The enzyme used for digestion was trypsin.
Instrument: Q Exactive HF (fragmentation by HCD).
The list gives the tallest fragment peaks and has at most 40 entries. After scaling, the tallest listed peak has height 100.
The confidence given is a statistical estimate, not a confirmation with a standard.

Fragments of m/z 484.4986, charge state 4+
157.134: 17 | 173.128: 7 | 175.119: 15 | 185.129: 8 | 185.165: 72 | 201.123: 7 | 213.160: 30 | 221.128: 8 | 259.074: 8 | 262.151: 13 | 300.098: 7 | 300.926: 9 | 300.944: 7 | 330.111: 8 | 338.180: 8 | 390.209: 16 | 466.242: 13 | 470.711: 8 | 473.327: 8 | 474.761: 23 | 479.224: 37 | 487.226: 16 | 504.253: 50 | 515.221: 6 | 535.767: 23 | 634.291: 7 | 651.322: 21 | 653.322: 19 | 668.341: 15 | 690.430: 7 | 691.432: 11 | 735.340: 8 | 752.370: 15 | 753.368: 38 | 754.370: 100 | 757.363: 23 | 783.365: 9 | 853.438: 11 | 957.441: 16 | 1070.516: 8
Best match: KYEGHNIDILTFNQSR
P(correct): 0.99
Error: +0.3 ppm; Share of listed intensity explained: 34%; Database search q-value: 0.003; Order not fixed by the main ion series: K1-D8
Explained peaks:
mz,ion
175.119,y(1)
262.151,y(2)
390.209,y(3)
470.711,b(8)-NH3++
479.224,b(8)++
487.226,y(4)-NH3
504.253,y(4)
535.767,b(9)++
634.291,y(5)-NH3
651.322,y(5)
735.340,y(6)-NH3
752.370,y(6)
957.441,b(8)
1070.516,b(9)